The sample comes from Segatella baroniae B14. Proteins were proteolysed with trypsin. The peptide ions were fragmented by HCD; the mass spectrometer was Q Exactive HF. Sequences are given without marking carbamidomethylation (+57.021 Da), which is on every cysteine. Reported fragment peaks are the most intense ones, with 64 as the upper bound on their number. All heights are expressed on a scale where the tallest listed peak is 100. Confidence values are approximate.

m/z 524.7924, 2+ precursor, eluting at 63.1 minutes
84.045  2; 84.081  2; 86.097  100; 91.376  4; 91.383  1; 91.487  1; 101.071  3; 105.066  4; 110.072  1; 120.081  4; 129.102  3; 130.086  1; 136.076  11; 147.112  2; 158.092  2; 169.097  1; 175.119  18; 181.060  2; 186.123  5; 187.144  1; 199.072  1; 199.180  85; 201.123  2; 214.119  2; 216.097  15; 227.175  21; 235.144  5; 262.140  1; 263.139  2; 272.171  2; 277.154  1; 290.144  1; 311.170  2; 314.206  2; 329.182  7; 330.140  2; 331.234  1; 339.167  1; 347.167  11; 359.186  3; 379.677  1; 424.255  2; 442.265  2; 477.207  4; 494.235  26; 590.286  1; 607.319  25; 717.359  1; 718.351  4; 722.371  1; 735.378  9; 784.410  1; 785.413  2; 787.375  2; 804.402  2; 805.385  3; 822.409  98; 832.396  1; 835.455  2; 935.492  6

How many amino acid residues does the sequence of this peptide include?
Its length is 9 residues.

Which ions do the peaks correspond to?
175.119 (y1 +R), 290.144 (y2 +D), 347.167 (y3 +G), 494.235 (y4 +F), 607.319 (y5 +L), 735.378 (y6 +Q), 822.409 (y7 +S), 935.492 (y8 +I), 227.175 (b2 +LI), 314.206 (b3 +S), 442.265 (b4 +Q), 158.092 (y1-NH3), 330.140 (y3-NH3), 477.207 (y4-NH3), 590.286 (y5-NH3), 717.359 (y6-H2O), 718.351 (y6-NH3), 359.186 (y6-H2O(2+)), 804.402 (y7-H2O), 805.385 (y7-NH3), 424.255 (b4-H2O), 199.180 (a2), 201.123 (internal-IS), 216.097 (internal-SQ), 311.170 (internal-ISQ-H2O), 329.182 (internal-ISQ), 84.045 (imm. Q-NH3), 86.097 (imm. L/I), 101.071 (imm. Q), 120.081 (imm. F)

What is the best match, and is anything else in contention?
LISQLFGDR
How sure: almost certain

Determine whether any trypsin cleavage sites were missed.
None were missed.